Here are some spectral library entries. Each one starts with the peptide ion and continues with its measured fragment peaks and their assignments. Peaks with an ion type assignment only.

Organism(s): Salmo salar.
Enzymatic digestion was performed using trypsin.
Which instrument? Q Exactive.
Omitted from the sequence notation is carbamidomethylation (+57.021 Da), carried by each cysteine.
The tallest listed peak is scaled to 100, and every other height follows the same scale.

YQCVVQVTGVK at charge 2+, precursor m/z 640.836
<peaks>
989.551/100% y9
730.450/86% y7
292.129/86% b2
404.250/73% y4
829.514/56% y8
503.318/48% y5
275.100/41% b2-NH3
631.376/35% y6
614.353/26% y6-NH3
550.300/25% y10-H2O++
</peaks>
ID confidence: confident, 99%

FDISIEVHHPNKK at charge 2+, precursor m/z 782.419
<peaks>
486.304/100% y4
263.103/56% b2
988.528/35% y8
1188.654/31% y10
445.211/30% b4-H2O
859.485/30% y7
760.425/29% y6
235.108/19% a2
1101.620/16% y9
651.369/16% y11++
340.199/15% internal-PNK
941.468/8% b8
1078.527/8% b9
</peaks>
ID confidence: confident, 99%